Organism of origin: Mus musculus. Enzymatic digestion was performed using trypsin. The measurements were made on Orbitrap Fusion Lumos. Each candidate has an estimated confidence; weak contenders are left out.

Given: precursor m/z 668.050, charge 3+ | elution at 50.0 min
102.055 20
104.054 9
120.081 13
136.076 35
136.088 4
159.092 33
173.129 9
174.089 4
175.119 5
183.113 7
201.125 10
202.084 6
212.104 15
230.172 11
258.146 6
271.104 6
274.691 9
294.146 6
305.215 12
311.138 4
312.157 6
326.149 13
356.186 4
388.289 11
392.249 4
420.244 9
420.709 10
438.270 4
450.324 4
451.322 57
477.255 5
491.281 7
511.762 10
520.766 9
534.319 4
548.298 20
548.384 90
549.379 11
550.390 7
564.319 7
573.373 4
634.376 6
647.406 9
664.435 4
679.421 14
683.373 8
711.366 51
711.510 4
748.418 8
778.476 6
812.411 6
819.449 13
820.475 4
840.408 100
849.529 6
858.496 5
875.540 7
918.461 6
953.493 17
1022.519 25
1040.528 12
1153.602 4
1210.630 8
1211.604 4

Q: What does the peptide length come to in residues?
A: A total of 13 residues.

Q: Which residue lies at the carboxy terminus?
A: Lysine, symbol K.

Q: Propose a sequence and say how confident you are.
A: (+304.21)-DAGYEISLGLMPK(+304.21) (secure)

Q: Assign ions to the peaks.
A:
102.06 E immonium
104.05 M immonium
136.08 Y immonium
173.13 internal-IS-CO
183.11 internal-IS-H2O
201.13 internal-IS
258.15 internal-SLG
274.69 y2(2+)
305.22 intact tag
392.25 a1
420.24 b1
451.32 y1
491.28 b2
548.30 b3
679.42 y3
683.37 a4
711.37 b4
812.41 a5
840.41 b5
849.53 y5
953.49 b6
1022.52 b7-H2O
1040.53 b7
1153.60 b8
1210.63 b9